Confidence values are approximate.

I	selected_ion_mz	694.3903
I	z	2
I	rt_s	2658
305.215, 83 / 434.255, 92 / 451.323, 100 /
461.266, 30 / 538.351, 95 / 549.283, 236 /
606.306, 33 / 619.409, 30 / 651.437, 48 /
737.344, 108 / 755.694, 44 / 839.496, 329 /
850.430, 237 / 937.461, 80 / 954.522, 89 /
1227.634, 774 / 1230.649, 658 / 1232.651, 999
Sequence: (tmtpro)-EDGMLSK(tmtpro)
Confidence in the match: 99%
Modified residues: a TMTpro tag on the N-terminus and a TMTpro tag on K7
Formula: C47[13C]14H104N10[15N]4O19S
Precursor mass error: -1.0 ppm
Matched intensity: 38%
Bonds covered: 6 of 6
Protein: Complement C3 (C3, Q2UVX4)
Position in protein: 1496-1502
Species: Bos taurus
Precursor neutral mass: 1386.766 Da
Order not fixed by the main ion series: none
Ion assignments:
- 305.215: cleaved tag
- 434.255: b1
- 451.323: y1
- 538.351: y2
- 549.283: b2
- 606.306: b3
- 651.437: y3
- 737.344: b4
- 839.496: y5
- 850.430: b5
- 937.461: b6
- 954.522: y6

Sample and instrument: Sample organism: Homo sapiens. Conditions of this sample: run type: fraction series; extract: whole proteome (no phospho-enrichment); tmt channels: vehicle (DMSO) or ALK inhibitor (AL1), monoculture or coculture with fibroblasts, 4 replicates each; fraction: 11. Enzyme used for proteolysis: trypsin. Measurements were performed with Q Exactive as the instrument.